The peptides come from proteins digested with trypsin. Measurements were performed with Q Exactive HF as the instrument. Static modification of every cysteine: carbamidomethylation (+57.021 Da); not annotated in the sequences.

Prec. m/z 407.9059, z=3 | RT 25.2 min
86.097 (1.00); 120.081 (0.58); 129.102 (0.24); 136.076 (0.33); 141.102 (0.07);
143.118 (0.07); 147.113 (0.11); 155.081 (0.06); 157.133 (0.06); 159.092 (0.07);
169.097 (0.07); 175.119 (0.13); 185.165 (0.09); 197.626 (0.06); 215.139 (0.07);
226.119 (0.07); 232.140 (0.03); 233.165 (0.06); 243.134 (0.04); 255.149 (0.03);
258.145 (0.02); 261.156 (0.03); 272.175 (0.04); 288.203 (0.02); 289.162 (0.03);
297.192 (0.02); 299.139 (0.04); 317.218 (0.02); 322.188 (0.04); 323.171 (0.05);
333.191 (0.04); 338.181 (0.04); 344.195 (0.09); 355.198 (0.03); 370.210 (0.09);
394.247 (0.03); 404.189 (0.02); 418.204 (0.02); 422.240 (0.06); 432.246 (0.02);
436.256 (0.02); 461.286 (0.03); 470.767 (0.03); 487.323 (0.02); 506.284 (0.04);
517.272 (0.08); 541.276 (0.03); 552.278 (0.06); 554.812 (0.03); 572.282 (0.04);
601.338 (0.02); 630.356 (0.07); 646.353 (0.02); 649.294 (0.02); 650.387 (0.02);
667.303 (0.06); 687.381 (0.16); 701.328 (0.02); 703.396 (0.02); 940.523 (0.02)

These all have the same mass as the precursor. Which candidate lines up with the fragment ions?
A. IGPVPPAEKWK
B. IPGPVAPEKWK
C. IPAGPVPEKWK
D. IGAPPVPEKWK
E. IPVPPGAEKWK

C, peptide IPAGPVPEKWK.

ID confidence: 99%
Identified fragments:
- 86.097: L/I immonium
- 129.102: y1-H2O
- 147.113: y1
- 159.092: W immonium
- 226.119: int. PAG
- 323.171: int. PAGP
- 333.191: y2
- 344.195: y5++
- 355.198: int. PEK
- 370.210: y10+++
- 422.240: int. PAGPV
- 436.256: b5
- 461.286: y3
- 470.767: y8++
- 506.284: y9++
- 541.276: int. PEKW
- 554.812: y10++
- 687.381: y5
- 940.523: y8